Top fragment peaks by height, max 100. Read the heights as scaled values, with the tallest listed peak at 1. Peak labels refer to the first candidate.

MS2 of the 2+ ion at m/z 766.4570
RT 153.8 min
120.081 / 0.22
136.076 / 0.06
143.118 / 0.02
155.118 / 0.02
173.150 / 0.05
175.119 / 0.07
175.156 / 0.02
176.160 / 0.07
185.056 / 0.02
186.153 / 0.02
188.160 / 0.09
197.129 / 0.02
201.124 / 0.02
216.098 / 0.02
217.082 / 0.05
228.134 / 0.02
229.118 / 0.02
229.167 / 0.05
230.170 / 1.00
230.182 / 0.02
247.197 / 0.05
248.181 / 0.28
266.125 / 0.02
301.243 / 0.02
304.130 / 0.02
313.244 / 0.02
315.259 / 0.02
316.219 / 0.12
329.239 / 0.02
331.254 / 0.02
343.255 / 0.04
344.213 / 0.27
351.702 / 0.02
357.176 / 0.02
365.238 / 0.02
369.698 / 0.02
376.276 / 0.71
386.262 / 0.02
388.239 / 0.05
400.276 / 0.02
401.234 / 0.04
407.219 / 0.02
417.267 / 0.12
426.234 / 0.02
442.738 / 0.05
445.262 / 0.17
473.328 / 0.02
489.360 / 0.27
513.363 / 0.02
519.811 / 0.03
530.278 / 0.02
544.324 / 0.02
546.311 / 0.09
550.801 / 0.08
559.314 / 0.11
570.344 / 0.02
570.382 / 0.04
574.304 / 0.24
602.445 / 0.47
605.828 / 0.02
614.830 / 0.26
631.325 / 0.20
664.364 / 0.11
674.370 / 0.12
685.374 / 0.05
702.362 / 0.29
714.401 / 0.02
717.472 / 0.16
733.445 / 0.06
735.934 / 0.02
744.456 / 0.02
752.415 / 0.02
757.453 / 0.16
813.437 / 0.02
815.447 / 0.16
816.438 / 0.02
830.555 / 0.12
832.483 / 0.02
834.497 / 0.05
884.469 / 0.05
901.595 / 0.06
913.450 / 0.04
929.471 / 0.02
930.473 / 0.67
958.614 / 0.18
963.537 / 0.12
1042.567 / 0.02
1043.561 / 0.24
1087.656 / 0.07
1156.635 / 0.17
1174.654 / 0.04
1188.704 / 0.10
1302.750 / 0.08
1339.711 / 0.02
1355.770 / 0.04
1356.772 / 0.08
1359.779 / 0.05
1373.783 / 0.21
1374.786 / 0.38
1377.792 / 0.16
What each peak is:
| m/z | ion |
|---|---|
| 376.276 | y1 |
| 489.360 | y2 |
| 602.445 | y3 |
| 717.472 | y4 |
| 830.555 | y5 |
| 901.595 | y6 |
| 958.614 | y7 |
| 1087.656 | y8 |
| 1188.704 | y9 |
| 344.213 | b1 |
| 445.262 | b2 |
| 574.304 | b3 |
| 631.325 | b4 |
| 702.362 | b5 |
| 815.447 | b6 |
| 930.473 | b7 |
| 1043.561 | b8 |
| 1156.635 | b9 |
| 913.450 | b7-NH3 |
| 316.219 | a1 |
| 417.267 | a2 |
| 546.311 | a3 |
| 674.370 | a5 |
| 757.453 | p-H2O(2+) |
| 201.124 | internal LD-CO |
| 229.118 | internal LD |
| 357.176 | internal GALD |
| 230.170 | tag ion |
Best hit: [+229.1629]-NTEGALDLLK[+229.1629], probability 99%
Modified residues: a TMT 6/10/11-plex tag on the N-terminus and a TMT 6/10/11-plex tag on K10; Error: -1.9 ppm; Taxon: Homo sapiens; Observed mass: 1530.899 Da; Residues whose order the peaks leave open: none

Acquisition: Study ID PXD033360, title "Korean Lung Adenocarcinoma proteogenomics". Sample source (organism): Homo sapiens. Conditions of this sample: material: lung tissue; clinical group: never-smoker lung adenocarcinoma without EGFR or ALK alteration; extract: tryptic peptides, high-pH reversed-phase fraction, global proteome; fraction: 17. For digestion, trypsin was used. The spectra come from Q Exactive, and fragmentation was by HCD.